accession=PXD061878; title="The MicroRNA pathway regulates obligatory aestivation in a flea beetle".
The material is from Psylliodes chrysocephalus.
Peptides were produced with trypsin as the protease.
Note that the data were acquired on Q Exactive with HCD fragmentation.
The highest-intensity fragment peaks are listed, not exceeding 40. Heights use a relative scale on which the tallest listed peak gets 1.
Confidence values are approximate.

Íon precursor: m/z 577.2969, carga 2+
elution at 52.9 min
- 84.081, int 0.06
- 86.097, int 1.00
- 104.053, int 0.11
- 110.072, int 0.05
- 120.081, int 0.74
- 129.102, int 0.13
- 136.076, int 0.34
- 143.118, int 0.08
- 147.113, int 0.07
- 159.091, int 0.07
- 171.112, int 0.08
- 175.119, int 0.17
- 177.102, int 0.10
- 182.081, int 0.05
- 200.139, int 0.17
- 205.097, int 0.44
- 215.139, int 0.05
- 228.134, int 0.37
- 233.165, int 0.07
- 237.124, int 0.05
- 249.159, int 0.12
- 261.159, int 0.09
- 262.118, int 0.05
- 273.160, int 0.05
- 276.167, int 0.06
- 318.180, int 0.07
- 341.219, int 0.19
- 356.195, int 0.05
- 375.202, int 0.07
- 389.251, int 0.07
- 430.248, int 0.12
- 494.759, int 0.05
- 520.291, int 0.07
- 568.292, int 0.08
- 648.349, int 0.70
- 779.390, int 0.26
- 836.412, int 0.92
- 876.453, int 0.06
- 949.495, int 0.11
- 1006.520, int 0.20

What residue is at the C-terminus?
R (arginine).

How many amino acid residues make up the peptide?
It has 11 residues.

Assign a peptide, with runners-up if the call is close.
FGLGMAGMITR, near certain

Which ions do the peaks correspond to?
- imm L/I, 86.097
- y(8)+, 836.412
- imm F, 120.081
- y(6)+, 648.349
- b(2)+, 205.097
- internal GLG, 228.134
- y(7)+, 779.390
- y(10)+, 1006.520
- y(1)+, 175.119
- y(9)+, 949.495
- imm M, 104.053
- a(2)+, 177.102
- internal GL, 171.112
- precursor-H2O++, 568.292
- internal GL-CO, 143.118
- b(4)+, 375.202
- y(4)+, 520.291
- b(3)+, 318.180
- y(3)+, 389.251
- y(2)+, 276.167
- internal IT, 215.139
- y(10)-H2O++, 494.759

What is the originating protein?
CHK kinase-like domain-containing protein (PSYICH_LOCUS9448, A0A9P0CYF7), residues 386 to 396.

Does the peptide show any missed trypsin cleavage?
Zero.

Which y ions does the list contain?
y1, y2, y3, y4, y6, y7, y8, y9 and y10.

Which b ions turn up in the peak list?
b2, b3 and b4.